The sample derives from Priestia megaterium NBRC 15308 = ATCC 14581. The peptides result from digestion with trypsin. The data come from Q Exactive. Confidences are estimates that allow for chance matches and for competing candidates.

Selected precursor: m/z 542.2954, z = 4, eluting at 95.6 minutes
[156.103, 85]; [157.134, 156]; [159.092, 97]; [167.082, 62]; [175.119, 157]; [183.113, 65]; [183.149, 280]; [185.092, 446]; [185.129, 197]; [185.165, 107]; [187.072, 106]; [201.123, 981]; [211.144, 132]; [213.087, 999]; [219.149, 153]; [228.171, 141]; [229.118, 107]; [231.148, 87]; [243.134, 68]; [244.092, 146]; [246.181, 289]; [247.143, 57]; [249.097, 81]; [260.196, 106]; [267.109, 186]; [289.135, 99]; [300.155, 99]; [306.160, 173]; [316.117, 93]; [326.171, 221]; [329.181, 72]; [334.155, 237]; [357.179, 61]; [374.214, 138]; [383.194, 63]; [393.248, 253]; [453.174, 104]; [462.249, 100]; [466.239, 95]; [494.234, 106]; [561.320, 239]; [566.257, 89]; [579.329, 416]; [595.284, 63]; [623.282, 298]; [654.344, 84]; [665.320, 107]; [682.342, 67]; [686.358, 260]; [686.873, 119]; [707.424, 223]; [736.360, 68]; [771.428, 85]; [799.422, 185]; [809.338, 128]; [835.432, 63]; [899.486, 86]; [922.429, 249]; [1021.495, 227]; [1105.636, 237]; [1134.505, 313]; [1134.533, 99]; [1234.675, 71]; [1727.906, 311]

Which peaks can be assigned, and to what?
246.181: y2 +VK | 393.248: y3 +F | 579.329: y4 +W | 707.424: y5 +K | 1105.636: y9 | 1234.675: y10 +E | 771.428: y13 2+ +GIH | 1727.906: y15 +GE | 211.144: b2 +LP | 326.171: b3 +D | 682.342: b7 | 228.171: y2-H2O | 561.320: y4-H2O | 183.149: a2 | 654.344: a7 | 244.092: int GEG | 300.155: int IGE | 357.179: int IGEG | 383.194: int PDIG | 453.174: int HEGE | 462.249: int KWF | 159.092: imm. W

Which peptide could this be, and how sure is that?
LPDIGEGIHEGEIVKWFVK - 0.99

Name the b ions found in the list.
b2, b3 and b7.

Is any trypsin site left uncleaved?
Count: 1. Location: after K15.

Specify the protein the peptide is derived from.
Dihydrolipoamide acetyltransferase component of pyruvate dehydrogenase complex (pdhC, A0A0B6AUJ8), residues 7 to 25.